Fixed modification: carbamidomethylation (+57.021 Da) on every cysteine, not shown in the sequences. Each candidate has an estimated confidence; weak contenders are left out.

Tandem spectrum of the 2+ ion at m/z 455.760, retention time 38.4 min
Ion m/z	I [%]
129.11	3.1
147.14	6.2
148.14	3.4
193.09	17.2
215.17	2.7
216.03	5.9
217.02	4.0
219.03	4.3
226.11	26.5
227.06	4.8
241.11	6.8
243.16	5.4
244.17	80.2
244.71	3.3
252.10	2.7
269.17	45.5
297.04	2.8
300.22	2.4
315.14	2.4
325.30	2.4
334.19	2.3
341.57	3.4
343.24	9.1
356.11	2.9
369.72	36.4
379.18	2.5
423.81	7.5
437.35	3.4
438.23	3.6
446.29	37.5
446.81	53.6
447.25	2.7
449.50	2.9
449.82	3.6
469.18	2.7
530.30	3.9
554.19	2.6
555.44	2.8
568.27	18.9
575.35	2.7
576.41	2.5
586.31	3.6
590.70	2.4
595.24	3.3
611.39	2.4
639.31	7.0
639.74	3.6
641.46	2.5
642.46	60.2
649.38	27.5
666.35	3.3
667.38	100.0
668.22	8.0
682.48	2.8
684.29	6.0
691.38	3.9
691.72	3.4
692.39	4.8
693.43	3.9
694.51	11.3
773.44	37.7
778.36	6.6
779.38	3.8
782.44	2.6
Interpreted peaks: 147.14 (y(1)); 244.17 (y(2)); 343.24 (y(3)); 555.44 (y(5)); 642.46 (y(6)); 773.44 (y(7)); 269.17 (b(2)); 356.11 (b(3)); 469.18 (b(4)); 568.27 (b(5)); 667.38 (b(6)); 129.11 (y(1)-18); 649.38 (b(6)-18); 241.11 (a(2)); 226.11 (y(2)-18 or b(4)-18^2+); 446.81 (precursor-18^2+); 668.22 (b(6) M+1)
Putative peptide: HMSIVVPK (0.99)
Modifications: none
Formula: C41H71N11O10S
Monoisotopic mass: 909.5106 Da
Matched intensity: 66%
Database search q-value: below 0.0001
Protein: Uncharacterized protein (AB1Y20_023029, A0AB34JCP4)
Position in protein: 130-137
Protein's organism: Prymnesium parvum
Order not fixed by the main ion series: none

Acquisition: This one is from Prymnesium parvum. Sample conditions: strain: 12B1; material: lyophilized cell pellet; extract: tryptic peptides (urea/SDS lysate). The enzyme used for digestion was trypsin. Instrument: Orbitrap Fusion; fragmentation: CID. Fragment tolerance: 0.5 m/z.